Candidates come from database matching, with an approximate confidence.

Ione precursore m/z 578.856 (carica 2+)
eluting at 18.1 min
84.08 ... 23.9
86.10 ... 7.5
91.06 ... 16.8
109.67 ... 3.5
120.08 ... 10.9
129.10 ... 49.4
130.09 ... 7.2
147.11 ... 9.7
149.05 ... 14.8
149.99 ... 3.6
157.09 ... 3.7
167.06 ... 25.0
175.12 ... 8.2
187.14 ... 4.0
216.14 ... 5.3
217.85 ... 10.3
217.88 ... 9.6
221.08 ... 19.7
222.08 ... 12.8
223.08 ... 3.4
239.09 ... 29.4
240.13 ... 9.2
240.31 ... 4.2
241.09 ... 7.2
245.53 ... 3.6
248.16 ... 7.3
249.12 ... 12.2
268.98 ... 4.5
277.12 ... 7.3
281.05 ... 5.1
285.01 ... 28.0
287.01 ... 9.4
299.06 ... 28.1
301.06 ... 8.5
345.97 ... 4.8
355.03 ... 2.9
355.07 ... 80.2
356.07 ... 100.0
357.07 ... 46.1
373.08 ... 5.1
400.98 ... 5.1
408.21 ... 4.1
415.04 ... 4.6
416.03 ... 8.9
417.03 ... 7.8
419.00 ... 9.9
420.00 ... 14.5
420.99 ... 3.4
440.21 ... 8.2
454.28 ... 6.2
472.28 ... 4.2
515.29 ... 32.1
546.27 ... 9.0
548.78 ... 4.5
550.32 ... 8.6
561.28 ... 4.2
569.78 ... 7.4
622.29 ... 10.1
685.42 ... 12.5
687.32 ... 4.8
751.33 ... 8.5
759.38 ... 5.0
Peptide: KSKQPLQVTK
Confidence: probable
Calculated monoisotopic mass: 1155.6976 Da
Bonds covered: 4 of 9
Observed mass: 1155.697 Da
Residues the ladder does not order: K1-S2, K3-Q4, P5-V8
Assignments:
mz,ion
147.11,y1
248.16,y2
685.42,y6
216.14,b2
472.28,b4
129.10,y1-H2O
130.09,y1-NH3
454.28,b4-H2O
84.08,imm. K-NH3
86.10,imm. L/I

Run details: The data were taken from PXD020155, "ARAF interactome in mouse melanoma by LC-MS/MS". This sample is of Mus musculus origin. The proteins underwent trypsin digestion. Instrument: Q Exactive HF-X; fragmentation: HCD.